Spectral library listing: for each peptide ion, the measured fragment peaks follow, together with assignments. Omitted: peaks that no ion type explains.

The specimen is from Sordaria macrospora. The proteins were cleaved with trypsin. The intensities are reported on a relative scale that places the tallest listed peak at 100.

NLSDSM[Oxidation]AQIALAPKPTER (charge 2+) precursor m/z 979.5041
- (173.13,4) LS-CO internal
- (175.12,10) y1
- (183.11,3) LS-H2O internal
- (200.14,18) a2
- (201.12,5) LS internal
- (228.13,12) b2
- (502.26,44) y4
- (517.23,5) b5
- (718.27,2) b7-NH3
- (727.41,100) y6
- (735.31,8) b7
- (798.45,81) y7
- (846.33,3) b8-NH3
- (863.36,13) b8
- (911.53,39) y8
- (947.51,2) p-CH4SO++
- (959.42,9) b9-NH3
- (971.00,3) p-NH3++
- (976.44,10) b9
- (982.57,74) y9
- (1030.47,5) b10-NH3
- (1047.48,7) b10
- (1095.65,38) y10
- (1214.59,5) b12-NH3
- (1223.72,11) y11
- (1231.59,2) b12
- (1294.75,10) y12
Conf.: almost certain

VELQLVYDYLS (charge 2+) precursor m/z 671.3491
- (136.08,100) immonium Y
- (201.12,11) a2
- (219.13,8) y2
- (229.12,23) b2
- (242.15,14) LQ internal
- (251.10,11) YD-CO internal
- (277.15,6) YL internal
- (279.10,30) YD internal
- (341.22,6) QLV internal
- (342.20,10) b3
- (353.18,7) ELQ-H2O internal
- (371.19,7) ELQ internal
- (392.18,6) DYL internal
- (442.16,19) YDY internal
- (470.26,10) b4
- (484.28,7) ELQL internal
- (583.34,30) b5
- (682.41,24) b6
Conf.: almost certain